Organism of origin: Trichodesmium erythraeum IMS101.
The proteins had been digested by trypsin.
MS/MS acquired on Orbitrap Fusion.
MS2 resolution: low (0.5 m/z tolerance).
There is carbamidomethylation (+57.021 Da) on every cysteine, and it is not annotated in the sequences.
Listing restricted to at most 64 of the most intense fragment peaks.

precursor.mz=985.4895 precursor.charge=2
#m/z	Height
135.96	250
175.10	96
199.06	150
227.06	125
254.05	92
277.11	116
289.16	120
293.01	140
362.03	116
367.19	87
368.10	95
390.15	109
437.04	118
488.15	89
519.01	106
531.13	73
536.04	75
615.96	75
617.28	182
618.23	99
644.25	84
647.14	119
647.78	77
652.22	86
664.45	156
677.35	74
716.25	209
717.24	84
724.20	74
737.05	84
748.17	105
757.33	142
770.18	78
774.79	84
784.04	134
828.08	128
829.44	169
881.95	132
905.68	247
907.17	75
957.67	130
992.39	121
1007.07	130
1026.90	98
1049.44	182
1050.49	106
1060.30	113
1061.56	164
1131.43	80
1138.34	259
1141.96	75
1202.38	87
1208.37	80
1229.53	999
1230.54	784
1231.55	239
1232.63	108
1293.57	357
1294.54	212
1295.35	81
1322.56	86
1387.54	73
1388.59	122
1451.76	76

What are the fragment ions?
y1 at 175.10; y3 at 289.16; y5 at 488.15; y6 at 617.28; y7 at 716.25; y8 at 829.44; y9 at 992.39; y10 at 1049.44; y12 at 1293.57; y12^2 at 647.14; y14 at 1451.76; b2 at 227.06; b3 at 390.15; b6 at 677.35; b7-NH3 at 757.33; a2 at 199.06; a3 at 362.03; imm(Y) at 135.96; y7 M+1 at 717.24; y10 M+1 at 1050.49; y12 M+1 at 1294.54

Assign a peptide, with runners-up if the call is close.
LLYESAPM[Oxidation]GYLVEQAGGR, secure, 99%

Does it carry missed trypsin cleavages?
No, none.

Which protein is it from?
Fructose-1,6-bisphosphatase class 1 (fbp, Q118F5), residues 290 to 307.

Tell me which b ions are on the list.
b2, b3 and b6.

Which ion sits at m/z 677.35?
Ion b6 is the peak at m/z 677.35: the first 6 residues (LLYESA), charge 1+.